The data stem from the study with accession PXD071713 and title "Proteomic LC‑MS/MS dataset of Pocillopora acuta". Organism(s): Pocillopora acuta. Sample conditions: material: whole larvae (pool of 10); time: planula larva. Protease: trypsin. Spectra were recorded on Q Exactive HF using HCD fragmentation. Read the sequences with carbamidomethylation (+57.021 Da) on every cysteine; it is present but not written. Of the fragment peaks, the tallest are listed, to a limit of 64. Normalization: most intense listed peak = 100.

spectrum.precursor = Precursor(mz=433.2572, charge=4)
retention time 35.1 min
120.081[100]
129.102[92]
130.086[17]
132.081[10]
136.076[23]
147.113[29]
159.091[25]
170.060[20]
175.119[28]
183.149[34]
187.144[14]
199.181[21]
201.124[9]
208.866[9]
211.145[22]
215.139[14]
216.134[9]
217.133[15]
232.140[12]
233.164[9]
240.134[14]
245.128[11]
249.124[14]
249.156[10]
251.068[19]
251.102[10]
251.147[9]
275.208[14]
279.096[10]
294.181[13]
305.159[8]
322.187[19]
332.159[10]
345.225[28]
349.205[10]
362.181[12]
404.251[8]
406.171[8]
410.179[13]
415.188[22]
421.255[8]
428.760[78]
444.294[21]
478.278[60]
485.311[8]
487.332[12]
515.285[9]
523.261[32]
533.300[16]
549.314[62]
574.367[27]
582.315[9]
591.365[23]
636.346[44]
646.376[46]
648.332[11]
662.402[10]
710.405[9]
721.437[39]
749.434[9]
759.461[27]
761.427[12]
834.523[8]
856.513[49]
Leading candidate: SKPFSTIIPLLEEKK
P(correct): 99%
Lower-ranked matches: none
PTMs: none
Formula: C81H136N18O23
Monoisotopic mass: 1729.0026 Da
Precursor mass error: -1.7 ppm
Bond coverage: 10 of 14
Residues whose order the peaks leave open: S1-K2, P3-T6
Labelled peaks: Imm-F 120.081, y(1)-H2O 129.102, y(7)++ 428.760, y(7) 856.513, y(5) 646.376, y(1) 147.113, y(6) 759.461, y(1)-NH3 130.086, y(4) 533.300, y(2) 275.208, b(7) 761.427, b(6) 648.332, int PFS 332.159, y(4)-H2O 515.285, b(2) 216.134, int PLLEE 582.315, y(13)-NH3++ 749.434, int PLLEEK 710.405, y(3) 404.251